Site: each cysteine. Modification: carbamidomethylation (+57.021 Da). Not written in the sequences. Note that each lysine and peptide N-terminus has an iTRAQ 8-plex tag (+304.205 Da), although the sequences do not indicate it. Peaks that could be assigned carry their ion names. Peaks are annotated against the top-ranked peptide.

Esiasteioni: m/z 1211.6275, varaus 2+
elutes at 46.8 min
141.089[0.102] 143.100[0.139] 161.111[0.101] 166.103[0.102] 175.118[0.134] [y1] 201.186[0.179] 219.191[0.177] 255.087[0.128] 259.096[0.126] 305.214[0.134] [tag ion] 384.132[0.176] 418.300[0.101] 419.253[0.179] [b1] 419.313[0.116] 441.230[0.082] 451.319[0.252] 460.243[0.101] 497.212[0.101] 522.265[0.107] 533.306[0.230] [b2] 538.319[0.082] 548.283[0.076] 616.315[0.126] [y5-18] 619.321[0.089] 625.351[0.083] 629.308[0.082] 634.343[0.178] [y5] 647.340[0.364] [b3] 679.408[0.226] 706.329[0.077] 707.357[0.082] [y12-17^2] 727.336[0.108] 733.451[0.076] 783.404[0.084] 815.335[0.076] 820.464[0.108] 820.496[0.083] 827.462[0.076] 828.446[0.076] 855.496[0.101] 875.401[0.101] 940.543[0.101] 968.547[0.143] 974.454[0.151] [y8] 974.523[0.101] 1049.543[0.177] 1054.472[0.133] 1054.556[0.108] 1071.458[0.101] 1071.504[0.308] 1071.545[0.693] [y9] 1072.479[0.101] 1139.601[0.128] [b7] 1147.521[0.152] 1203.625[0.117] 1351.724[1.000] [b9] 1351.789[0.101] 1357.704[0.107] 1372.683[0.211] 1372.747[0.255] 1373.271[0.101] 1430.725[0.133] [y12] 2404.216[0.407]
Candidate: NNNPFTFLVPPQDSQMIR (confidence 0.99)
Error: -0.5 ppm | Backbone bonds with an ion: 9 of 17 | Observed mass: 2421.240 Da | Residues whose order the peaks leave open: P4-T6, L8-V9, P11-D13, S14-I17

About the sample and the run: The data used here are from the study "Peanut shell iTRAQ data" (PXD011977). Sample organism: Arachis hypogaea. Sample conditions: run type: fraction series; material: shell; extract: high-pH reversed-phase peptide fraction; itraq channels: mixed treatment conditions. Digestion: trypsin. Tandem mass spectra were obtained on TripleTOF 5600.